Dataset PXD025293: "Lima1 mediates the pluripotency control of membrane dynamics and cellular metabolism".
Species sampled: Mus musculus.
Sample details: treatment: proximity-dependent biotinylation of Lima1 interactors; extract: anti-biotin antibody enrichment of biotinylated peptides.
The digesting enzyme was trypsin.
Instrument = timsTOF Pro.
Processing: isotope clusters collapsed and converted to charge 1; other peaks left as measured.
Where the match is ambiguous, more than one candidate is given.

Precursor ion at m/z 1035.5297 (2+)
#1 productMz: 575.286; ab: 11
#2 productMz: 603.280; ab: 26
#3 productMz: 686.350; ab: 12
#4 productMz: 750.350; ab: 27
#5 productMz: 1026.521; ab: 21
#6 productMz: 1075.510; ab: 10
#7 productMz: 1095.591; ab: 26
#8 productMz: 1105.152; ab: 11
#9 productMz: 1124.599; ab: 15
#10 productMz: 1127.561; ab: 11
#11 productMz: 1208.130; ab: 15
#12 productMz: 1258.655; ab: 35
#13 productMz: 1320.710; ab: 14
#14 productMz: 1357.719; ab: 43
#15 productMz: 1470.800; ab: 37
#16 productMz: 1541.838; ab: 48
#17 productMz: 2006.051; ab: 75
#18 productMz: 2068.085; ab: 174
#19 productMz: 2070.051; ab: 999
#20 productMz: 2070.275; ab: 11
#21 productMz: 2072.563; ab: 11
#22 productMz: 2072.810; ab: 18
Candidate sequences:
1) GLGM(ox)EVFPVDFIYRPWK - low, 60%
2) another sequence or form - low, 40%
Observed mass: 2069.045 Da
Assigned peaks:
2070.051 → precursor
750.350 → b7
603.280 → b6
1026.521 → precursor-H2O 2+
1124.599 → y8
1320.710 → y10
686.350 → b7-CH4SO
575.286 → a6